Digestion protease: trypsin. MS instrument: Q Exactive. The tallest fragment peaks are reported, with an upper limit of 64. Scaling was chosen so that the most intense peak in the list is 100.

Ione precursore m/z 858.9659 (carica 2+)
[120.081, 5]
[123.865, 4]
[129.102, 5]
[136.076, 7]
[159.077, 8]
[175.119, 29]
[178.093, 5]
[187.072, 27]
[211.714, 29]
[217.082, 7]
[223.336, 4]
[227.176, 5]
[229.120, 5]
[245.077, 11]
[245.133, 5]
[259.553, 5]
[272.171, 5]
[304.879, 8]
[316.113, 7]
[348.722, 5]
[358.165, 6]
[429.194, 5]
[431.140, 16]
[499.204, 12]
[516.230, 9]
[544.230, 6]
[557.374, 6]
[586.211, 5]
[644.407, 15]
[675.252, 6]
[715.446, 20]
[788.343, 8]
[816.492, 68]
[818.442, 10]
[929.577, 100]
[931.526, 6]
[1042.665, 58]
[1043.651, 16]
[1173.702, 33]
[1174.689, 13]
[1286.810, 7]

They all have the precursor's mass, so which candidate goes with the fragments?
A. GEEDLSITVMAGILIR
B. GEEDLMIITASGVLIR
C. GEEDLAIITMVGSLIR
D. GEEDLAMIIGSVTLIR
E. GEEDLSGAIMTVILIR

Choice B (GEEDLMIITASGVLIR).

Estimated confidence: 99%
Ions assigned: 159.077 is a2+; 175.119 is y1+; 187.072 is b2+; 217.082 is ED-CO internal; 227.176 is II internal; 229.120 is DL internal; 245.077 is ED internal; 245.133 is LM internal; 316.113 is b3+; 431.140 is b4+; 516.230 is a5+; 544.230 is b5+; 557.374 is y5+; 644.407 is y6+; 715.446 is y7+; 788.343 is b7+; 816.492 is y8+; 929.577 is y9+; 1042.665 is y10+; 1173.702 is y11+